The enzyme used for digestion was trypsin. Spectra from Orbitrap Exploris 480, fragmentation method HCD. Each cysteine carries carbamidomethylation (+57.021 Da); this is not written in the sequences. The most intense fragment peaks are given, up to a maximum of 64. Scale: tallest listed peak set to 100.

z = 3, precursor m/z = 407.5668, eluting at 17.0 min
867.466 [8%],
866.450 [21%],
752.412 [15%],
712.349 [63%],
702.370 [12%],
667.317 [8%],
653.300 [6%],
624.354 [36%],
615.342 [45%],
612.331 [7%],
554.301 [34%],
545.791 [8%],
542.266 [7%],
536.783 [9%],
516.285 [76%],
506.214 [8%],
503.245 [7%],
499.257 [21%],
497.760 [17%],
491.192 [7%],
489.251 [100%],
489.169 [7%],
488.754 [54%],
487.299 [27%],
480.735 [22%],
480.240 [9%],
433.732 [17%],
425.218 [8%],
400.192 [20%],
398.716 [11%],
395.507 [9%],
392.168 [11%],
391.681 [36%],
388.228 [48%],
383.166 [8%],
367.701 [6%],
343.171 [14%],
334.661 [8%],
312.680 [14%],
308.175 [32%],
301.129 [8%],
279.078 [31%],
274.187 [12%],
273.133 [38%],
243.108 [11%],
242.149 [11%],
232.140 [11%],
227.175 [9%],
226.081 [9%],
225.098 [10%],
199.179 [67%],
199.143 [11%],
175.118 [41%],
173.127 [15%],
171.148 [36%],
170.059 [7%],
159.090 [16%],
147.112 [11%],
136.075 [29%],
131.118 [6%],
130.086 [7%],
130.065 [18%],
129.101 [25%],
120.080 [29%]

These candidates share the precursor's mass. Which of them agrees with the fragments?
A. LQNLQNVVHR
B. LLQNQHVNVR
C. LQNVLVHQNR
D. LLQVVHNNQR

Which one? B, LLQNQHVNVR.

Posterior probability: 99%
Peak annotations: 489.251 y8-NH3 2+ | 199.179 a2 | 388.228 y3 | 175.118 y1 | 624.354 y5 | 554.301 y9 2+ | 487.299 y4 | 866.450 y7 | 433.732 y7 2+ | 497.760 y8 2+ | 752.412 y6 | 312.680 y5 2+ | 274.187 y2 | 227.175 b2 | 545.791 y9-NH3 2+ | 425.218 y7-NH3 2+ | 367.701 b6 2+